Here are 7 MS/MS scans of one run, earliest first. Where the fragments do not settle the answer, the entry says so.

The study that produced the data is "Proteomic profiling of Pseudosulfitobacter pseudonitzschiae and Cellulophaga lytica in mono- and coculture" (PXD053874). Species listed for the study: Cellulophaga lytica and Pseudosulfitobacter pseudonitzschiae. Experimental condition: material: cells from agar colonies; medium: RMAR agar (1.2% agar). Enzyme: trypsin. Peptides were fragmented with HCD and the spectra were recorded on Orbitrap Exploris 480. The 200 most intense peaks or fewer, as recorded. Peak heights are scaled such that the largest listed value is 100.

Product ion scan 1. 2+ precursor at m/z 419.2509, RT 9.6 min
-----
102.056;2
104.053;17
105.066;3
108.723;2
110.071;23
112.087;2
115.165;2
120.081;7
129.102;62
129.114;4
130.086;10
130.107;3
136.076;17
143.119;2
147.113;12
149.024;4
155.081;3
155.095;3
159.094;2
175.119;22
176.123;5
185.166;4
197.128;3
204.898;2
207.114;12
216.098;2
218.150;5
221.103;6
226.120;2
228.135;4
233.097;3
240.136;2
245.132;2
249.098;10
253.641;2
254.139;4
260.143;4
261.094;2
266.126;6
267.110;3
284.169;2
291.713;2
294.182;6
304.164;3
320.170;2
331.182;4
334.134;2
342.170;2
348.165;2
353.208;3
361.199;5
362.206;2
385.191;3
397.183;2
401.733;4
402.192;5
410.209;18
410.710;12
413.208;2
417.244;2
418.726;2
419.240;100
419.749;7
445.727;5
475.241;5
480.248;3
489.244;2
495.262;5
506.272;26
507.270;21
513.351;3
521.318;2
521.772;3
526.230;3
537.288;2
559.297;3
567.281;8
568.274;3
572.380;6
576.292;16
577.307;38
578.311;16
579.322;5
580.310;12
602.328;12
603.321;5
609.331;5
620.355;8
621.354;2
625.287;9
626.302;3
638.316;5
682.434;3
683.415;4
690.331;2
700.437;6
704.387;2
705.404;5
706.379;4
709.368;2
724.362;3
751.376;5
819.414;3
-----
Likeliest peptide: HQIQLAK (medium)
Peak identities:
- imm H, 110.071
- y1-H2O, 129.102
- y1-NH3, 130.086
- y1-H2O isotope, 130.107
- y1, 147.113
- y2, 218.150
- b4-H2O++, 245.132
- b2-NH3, 249.098
- b4++, 254.139
- b2, 266.126
- b3-H2O, 361.199
- b3-H2O isotope, 362.206
- y5, 572.380
- b5-NH3, 603.321
- b5, 620.355
- b5 isotope, 621.354
- y6-NH3, 683.415
- y6, 700.437

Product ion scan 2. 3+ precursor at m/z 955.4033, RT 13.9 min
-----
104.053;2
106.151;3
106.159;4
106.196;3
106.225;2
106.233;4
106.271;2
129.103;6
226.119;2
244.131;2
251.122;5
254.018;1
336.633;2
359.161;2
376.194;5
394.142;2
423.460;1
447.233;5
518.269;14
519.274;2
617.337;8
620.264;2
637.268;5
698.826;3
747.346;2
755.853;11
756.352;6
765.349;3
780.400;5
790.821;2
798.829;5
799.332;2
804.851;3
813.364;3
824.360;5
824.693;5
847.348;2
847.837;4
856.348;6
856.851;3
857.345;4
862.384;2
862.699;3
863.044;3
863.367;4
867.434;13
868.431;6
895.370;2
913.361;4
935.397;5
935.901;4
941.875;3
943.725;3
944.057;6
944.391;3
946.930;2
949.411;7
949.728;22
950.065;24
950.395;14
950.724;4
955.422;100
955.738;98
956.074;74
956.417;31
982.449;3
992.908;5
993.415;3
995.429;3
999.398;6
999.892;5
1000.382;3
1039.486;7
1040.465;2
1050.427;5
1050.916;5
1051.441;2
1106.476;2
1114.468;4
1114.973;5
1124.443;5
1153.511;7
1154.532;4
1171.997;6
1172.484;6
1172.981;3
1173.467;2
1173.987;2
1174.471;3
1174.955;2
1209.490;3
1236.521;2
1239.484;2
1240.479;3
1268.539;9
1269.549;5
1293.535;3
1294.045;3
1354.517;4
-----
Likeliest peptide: no confident match

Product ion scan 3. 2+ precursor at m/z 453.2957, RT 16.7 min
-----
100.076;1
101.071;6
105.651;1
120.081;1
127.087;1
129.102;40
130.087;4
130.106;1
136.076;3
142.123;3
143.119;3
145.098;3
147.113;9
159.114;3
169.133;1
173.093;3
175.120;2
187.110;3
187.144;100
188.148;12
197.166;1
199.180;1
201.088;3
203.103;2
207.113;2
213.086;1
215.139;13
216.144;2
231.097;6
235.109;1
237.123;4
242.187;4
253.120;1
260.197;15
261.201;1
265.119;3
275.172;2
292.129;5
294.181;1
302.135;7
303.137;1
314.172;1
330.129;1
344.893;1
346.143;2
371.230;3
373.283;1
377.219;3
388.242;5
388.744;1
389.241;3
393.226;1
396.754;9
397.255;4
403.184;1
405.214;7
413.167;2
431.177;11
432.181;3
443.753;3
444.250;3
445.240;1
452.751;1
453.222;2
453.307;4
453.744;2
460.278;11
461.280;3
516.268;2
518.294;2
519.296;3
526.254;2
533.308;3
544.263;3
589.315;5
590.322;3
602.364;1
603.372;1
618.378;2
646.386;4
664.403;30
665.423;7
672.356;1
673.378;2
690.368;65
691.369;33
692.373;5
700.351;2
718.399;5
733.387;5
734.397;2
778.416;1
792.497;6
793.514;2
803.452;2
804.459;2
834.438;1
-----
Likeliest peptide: LKGAYIIK (low)
Peak identities:
- y1-H2O, 129.102
- y1-NH3, 130.087
- y1-H2O isotope, 130.106
- imm Y, 136.076
- y1, 147.113
- b2, 242.187
- y2, 260.197
- y2 isotope, 261.201
- y3, 373.283
- y7-NH3++, 388.242
- y7-NH3++ isotope, 388.744
- y7++, 396.754
- y7++ isotope, 397.255
- b5, 533.308
- b6, 646.386
- y6, 664.403
- y7, 792.497
Further peaks fit a co-eluting peptide: TITEAELK, 2+, precursor 452.75. Ions: b2 215.139, y3 389.241, y4 460.278, b5 516.268, y6 690.368, y7 803.452

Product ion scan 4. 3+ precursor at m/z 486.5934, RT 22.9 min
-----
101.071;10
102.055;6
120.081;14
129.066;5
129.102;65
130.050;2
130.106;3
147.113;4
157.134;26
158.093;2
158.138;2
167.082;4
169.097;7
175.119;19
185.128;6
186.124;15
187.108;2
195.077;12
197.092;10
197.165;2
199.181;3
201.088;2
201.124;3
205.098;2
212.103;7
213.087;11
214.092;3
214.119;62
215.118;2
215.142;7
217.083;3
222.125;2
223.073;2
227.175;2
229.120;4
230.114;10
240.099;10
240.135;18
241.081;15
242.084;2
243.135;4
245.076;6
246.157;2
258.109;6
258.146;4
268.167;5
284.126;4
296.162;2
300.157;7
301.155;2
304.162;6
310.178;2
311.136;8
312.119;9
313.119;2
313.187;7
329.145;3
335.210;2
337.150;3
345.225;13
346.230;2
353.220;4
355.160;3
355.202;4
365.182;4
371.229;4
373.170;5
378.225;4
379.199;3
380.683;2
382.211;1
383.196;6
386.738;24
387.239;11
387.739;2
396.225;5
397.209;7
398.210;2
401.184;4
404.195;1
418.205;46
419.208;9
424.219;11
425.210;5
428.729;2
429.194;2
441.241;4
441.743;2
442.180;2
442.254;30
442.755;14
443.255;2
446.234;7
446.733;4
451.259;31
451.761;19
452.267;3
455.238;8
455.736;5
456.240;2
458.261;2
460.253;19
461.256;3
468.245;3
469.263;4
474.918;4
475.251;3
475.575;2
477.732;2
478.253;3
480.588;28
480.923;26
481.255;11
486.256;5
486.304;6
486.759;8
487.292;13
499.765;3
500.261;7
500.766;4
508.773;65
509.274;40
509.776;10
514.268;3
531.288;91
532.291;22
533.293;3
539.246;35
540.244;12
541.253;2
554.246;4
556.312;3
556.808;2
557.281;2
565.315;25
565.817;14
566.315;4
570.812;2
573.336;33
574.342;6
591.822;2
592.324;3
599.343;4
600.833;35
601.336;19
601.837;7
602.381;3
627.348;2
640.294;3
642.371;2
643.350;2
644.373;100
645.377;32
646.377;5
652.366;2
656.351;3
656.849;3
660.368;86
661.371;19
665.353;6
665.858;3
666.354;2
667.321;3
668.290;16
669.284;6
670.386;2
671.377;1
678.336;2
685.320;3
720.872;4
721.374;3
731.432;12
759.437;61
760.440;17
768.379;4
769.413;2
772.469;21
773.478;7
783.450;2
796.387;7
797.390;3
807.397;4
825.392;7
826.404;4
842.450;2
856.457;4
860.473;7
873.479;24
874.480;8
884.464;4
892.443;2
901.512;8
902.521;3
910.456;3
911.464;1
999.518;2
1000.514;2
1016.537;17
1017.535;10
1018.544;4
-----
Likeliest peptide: no reliable match
A peptide near this m/z would explain some peaks: VNVSLDVAR, 2+, precursor 486.78. Ions: y1 175.119, b2 214.119, y2 246.157, b3 313.187, y3 345.225, y4 460.253, y5 573.336, y6 660.368, y7 759.437, y8 873.479

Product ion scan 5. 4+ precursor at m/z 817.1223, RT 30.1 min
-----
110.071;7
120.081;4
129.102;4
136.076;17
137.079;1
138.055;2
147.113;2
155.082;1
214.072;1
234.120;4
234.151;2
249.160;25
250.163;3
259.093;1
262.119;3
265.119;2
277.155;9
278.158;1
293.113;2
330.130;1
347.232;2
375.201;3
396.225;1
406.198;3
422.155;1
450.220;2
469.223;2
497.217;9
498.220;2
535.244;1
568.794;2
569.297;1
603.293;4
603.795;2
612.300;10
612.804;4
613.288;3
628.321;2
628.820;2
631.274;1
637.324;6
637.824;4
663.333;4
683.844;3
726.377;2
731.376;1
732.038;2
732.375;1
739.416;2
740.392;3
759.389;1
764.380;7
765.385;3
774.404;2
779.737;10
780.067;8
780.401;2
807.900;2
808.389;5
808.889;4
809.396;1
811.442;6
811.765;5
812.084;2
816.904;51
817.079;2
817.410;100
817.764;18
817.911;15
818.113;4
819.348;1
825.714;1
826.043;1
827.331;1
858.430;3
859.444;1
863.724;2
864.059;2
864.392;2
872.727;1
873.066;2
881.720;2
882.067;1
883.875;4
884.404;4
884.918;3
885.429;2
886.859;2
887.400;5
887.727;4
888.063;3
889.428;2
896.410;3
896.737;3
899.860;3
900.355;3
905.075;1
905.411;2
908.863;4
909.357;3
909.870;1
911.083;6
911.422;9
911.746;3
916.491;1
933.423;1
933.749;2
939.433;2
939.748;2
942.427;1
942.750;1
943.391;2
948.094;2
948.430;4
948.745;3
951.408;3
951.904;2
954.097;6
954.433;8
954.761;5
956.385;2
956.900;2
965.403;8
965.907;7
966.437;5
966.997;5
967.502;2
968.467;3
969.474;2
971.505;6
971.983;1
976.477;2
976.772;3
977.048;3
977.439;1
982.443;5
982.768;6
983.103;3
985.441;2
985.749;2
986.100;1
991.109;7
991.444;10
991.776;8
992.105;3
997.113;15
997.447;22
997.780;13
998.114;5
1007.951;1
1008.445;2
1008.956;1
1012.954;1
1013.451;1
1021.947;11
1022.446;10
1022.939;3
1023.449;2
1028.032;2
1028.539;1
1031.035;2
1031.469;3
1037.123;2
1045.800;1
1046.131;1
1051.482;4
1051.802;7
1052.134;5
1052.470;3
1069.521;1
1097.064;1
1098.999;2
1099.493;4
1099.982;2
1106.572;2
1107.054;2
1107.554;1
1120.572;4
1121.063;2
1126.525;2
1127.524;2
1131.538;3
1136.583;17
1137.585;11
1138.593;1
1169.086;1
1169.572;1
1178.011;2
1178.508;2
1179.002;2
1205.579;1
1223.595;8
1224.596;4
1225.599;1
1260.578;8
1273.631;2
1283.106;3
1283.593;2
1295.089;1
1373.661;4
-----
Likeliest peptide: unknown

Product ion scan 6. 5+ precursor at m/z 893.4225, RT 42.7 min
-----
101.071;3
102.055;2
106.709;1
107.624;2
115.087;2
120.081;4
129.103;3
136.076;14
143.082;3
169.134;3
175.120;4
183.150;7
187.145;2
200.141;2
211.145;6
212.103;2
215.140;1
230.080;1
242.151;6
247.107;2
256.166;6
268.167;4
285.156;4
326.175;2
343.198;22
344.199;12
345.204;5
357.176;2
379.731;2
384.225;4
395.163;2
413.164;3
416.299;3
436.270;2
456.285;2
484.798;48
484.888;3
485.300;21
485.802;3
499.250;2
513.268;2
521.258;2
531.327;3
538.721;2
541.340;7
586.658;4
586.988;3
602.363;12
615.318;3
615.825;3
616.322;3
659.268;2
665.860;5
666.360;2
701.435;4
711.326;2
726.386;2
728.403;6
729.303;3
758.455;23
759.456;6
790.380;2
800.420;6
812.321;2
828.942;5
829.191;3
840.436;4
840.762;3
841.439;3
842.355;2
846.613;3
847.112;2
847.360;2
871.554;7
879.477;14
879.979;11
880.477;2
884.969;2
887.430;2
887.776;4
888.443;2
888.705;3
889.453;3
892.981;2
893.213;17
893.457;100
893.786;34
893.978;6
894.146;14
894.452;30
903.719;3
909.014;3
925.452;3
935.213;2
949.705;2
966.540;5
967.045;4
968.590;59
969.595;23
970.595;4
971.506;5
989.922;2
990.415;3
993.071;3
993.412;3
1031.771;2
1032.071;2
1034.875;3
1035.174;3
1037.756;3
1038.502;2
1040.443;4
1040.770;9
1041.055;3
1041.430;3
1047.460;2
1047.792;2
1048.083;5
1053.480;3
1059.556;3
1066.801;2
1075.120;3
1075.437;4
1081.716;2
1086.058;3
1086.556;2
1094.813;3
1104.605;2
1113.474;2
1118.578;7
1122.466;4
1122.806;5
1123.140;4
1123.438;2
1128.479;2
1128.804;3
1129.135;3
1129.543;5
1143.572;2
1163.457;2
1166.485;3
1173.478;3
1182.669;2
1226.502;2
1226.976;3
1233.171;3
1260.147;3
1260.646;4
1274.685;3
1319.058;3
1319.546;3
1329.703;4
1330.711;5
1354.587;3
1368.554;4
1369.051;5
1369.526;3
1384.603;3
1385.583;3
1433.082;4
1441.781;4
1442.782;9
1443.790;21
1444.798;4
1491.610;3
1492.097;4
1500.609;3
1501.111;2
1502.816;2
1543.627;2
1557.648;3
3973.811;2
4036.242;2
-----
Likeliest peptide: no confident match

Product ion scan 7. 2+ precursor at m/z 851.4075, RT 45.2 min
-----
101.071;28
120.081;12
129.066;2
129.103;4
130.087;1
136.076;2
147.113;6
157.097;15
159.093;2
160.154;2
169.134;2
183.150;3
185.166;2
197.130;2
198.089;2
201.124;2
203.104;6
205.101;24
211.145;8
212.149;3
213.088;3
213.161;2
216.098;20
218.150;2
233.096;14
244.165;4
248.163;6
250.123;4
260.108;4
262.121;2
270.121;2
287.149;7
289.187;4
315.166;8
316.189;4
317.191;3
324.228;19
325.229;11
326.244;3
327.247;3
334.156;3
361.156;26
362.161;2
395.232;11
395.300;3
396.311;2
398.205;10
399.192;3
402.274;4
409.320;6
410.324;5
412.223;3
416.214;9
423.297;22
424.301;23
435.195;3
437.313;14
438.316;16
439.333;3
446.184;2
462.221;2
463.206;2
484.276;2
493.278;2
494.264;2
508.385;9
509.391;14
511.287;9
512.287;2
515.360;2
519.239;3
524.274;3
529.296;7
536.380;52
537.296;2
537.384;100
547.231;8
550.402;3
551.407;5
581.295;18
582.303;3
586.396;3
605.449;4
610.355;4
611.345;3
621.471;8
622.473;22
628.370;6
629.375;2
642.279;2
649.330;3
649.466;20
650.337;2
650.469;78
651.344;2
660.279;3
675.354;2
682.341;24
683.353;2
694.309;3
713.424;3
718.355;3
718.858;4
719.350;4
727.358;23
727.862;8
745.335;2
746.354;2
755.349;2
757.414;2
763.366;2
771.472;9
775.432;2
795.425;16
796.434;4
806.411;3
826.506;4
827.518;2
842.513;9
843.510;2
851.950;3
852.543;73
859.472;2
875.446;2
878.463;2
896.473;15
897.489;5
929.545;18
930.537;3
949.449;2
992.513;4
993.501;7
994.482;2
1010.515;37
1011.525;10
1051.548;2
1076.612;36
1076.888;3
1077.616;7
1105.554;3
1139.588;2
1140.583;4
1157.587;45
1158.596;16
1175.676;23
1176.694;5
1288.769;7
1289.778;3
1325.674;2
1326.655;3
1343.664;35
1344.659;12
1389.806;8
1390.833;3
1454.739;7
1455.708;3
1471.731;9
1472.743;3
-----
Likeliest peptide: not identified